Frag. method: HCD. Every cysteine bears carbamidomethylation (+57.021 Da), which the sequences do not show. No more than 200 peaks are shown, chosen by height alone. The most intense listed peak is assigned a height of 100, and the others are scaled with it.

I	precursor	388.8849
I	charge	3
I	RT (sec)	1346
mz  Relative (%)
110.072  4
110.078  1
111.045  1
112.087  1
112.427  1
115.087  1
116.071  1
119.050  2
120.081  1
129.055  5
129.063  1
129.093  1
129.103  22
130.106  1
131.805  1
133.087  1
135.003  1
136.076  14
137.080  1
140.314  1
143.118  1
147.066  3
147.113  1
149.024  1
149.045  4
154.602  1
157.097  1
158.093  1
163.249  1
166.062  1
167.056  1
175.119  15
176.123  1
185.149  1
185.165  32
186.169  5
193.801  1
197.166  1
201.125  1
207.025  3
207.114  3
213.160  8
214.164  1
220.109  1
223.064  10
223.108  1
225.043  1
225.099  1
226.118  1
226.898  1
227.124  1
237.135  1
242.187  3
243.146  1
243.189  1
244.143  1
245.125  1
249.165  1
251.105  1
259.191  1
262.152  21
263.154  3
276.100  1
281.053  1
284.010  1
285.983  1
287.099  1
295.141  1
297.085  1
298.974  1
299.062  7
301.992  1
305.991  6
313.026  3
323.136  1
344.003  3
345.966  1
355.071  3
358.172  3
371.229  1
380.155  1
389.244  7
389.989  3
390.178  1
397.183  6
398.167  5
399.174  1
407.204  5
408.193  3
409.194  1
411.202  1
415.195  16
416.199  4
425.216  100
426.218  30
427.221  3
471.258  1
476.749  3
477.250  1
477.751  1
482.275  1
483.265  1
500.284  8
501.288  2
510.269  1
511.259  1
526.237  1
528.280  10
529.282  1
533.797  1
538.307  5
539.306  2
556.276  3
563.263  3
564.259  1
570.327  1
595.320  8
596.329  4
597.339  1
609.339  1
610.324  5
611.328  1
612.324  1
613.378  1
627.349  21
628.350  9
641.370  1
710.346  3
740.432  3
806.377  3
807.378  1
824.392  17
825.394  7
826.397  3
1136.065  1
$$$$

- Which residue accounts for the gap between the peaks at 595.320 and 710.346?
  A residue mass of 115.027, that of aspartate (D), matches the observed gap of 115.026.

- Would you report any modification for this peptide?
  Nope.

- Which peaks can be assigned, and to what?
  m/z 112.087: R-NH3 immonium
m/z 136.076: Y immonium
m/z 137.080: Y immonium+i
m/z 158.093: y1-NH3
m/z 175.119: y1
m/z 176.123: y1+i
m/z 185.165: a2
m/z 186.169: a2+i
m/z 213.160: b2
m/z 214.164: b2+i
m/z 223.108: int. YS-CO
m/z 242.187: int. IK
m/z 243.146: int. KN
m/z 243.189: int. IK+i
m/z 244.143: y2-H2O
m/z 245.125: y2-NH3
m/z 251.105: int. YS
m/z 262.152: y2
m/z 263.154: y2+i
m/z 287.099: int. NDG
m/z 358.172: int. KND
m/z 407.204: y3-H2O
m/z 408.193: y3-NH3
m/z 409.194: y3-NH3+i
m/z 415.195: int. KNDG
m/z 416.199: int. KNDG+i
m/z 425.216: y3
m/z 426.218: y3+i
m/z 427.221: y3+2i
m/z 471.258: int. IKND
m/z 476.749: y8^2
m/z 477.250: y8^2+i
m/z 477.751: y8^2+2i
m/z 570.327: b5
m/z 595.320: y5
m/z 596.329: y5+i
m/z 609.339: b6-H2O
m/z 610.324: b6-NH3
m/z 611.328: b6-NH3+i
m/z 627.349: b6
m/z 628.350: b6+i
m/z 710.346: y6
m/z 740.432: b7
m/z 806.377: y7-H2O
m/z 807.378: y7-H2O+i
m/z 824.392: y7
m/z 825.394: y7+i
m/z 826.397: y7+2i

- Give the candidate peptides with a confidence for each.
  VIKNDGIYSR [near certain]

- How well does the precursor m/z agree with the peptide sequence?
  Expected m/z 388.8839; deviation +2.6 ppm.